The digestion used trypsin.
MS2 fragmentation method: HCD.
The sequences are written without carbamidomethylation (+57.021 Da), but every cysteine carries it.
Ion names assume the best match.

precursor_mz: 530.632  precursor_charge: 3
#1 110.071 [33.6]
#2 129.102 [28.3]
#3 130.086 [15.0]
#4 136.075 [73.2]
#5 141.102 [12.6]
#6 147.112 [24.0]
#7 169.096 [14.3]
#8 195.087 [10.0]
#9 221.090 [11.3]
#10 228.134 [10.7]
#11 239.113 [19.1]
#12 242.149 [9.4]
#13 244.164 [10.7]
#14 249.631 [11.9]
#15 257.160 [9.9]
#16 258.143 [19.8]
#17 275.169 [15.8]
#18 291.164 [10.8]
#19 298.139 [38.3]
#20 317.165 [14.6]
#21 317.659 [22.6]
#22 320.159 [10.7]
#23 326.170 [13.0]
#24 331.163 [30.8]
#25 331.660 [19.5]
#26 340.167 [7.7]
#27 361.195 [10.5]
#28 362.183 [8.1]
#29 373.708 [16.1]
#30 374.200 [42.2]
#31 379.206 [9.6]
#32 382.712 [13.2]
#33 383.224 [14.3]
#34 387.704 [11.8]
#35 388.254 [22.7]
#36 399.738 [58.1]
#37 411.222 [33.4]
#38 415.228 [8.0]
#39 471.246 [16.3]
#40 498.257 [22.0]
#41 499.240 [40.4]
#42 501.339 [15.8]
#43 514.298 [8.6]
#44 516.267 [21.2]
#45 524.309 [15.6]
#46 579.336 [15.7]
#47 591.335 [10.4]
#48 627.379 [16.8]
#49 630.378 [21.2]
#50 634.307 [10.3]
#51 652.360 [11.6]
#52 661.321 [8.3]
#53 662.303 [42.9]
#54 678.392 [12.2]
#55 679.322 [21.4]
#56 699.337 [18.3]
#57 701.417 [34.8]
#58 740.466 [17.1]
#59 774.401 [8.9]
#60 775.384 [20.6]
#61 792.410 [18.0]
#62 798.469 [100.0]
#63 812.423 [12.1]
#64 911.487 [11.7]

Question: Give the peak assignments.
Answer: y1 +K (147.112), y2 +Q (275.169), y3 +L (388.254), y4 +I (501.339), y5 +E (630.378), y6 +A (701.417), y7 +P (798.469), y7^2+ (399.738), b2 +QL (242.149), b3 +H (379.206), b4 +H (516.267), b5 +Y (679.322), b5^2+ (340.167), b6 +L (792.410), y1-H2O (129.102), y1-NH3 (130.086), y2-H2O (257.160), y2-NH3 (258.143), b3-H2O (361.195), b3-NH3 (362.183), b4-H2O (498.257), b4-NH3 (499.240), b4-H2O^2+ (249.631), b5-H2O (661.321), b5-NH3 (662.303), b5-H2O^2+ (331.163), b5-NH3^2+ (331.660), b6-H2O (774.401), b6-NH3 (775.384), b6-H2O^2+ (387.704), internal-PA-CO (141.102), internal-PA (169.096), internal-PAE (298.139), internal-LPAE (411.222), internal-PAEIL (524.309), internal-PAEILQ (652.360), imm. H (110.071), imm. Y (136.075)

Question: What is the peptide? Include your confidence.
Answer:
- QLHHYLPAEILQK (firm, 99%)

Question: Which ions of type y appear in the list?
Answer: y1, y2, y3, y4, y5, y6 and y7.